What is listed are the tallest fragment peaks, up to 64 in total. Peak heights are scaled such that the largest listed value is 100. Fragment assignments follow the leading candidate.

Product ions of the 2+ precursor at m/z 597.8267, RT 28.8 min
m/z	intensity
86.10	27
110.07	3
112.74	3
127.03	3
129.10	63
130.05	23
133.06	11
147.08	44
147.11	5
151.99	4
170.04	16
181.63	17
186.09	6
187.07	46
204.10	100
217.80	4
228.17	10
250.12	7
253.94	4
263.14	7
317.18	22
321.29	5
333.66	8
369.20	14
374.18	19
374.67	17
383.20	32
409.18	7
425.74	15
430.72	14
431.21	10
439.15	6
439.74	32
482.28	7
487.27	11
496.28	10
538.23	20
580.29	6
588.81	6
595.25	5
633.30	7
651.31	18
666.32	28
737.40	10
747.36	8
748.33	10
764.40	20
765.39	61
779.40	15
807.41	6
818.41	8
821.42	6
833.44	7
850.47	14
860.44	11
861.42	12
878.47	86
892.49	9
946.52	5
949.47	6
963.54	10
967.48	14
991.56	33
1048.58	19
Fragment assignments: {"86.10": "imm(L/I)", "110.07": "imm(H)", "130.05": "y1-NH3", "147.08": "y1", "186.09": "y2-H2O", "187.07": "y2-NH3", "204.10": "y2", "228.17": "b2", "317.18": "y3", "333.66": "b6++", "383.20": "b7++", "409.18": "internal GDHV", "439.74": "b8++", "487.27": "b9-H2O++", "496.28": "b9++", "588.81": "precursor-H2O++", "666.32": "b6", "737.40": "a7", "747.36": "b7-H2O", "764.40": "y7-NH3", "765.39": "b7", "821.42": "y8-NH3", "850.47": "a8", "878.47": "b8", "949.47": "y9-H2O", "967.48": "y9", "991.56": "b9", "1048.58": "b10"}
Best match: VKEGDHVIIGQ
Confidence: 98%
Theoretical neutral mass: 1193.6404 Da
Mass error: -1.3 ppm
Matched intensity: 63%
Bonds covered: 6 of 10
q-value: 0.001
Source protein: Small ribosomal subunit protein uS17x (RPS11C, P42733)
Species: Arabidopsis thaliana
Neutral mass: 1193.639 Da

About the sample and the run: Material from Arabidopsis thaliana was analysed. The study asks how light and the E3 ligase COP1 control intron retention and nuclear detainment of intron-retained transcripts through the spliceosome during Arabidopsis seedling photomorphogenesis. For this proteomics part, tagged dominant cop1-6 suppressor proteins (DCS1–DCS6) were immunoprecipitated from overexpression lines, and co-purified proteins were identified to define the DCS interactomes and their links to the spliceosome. Digest: trypsin. Run on Orbitrap Fusion, fragmented with HCD.